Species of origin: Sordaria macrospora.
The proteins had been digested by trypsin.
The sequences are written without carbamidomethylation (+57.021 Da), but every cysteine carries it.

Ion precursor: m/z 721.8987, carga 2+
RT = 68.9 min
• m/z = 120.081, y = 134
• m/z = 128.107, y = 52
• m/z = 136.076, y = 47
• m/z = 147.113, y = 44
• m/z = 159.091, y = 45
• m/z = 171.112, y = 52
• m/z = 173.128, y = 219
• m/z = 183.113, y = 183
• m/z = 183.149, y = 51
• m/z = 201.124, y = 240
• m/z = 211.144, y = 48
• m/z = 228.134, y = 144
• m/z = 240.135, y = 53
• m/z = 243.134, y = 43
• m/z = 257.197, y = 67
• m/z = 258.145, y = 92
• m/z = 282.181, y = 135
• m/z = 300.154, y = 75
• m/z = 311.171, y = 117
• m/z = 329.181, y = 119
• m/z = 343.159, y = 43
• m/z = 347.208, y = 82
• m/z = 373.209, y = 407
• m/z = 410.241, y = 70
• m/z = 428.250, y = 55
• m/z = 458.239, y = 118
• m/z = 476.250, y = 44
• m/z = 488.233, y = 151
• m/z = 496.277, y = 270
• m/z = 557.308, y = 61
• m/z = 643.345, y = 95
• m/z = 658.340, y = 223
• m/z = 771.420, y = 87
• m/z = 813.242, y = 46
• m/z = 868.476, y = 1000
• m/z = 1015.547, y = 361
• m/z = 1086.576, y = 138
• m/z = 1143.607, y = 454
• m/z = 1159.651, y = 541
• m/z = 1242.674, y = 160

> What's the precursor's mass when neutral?
By the relation M = (m/z − 1.00728) × 2, M is 1441.783 Da.

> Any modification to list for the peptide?
None.

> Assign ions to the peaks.
ion	m/z
imm. F	120.081
y1	147.113
internal IG	171.112
a2	173.128
b2-H2O	183.113
internal PI-CO	183.149
b2	201.124
internal PI	211.144
internal VGA	228.134
y2-H2O	258.145
b3-H2O	282.181
internal TVGA	329.181
y3	373.209
b5-H2O	410.241
b5	428.250
y4	488.233
internal PIGID	496.277
b6-H2O	557.308
y6	658.340
y7	771.420
y8	868.476
y9	1015.547
y10	1086.576
y11	1143.607
y12	1242.674

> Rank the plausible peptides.
1) VTVGAFPIGIDPEK (confidence 0.99)

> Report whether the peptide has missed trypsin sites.
Count: 0.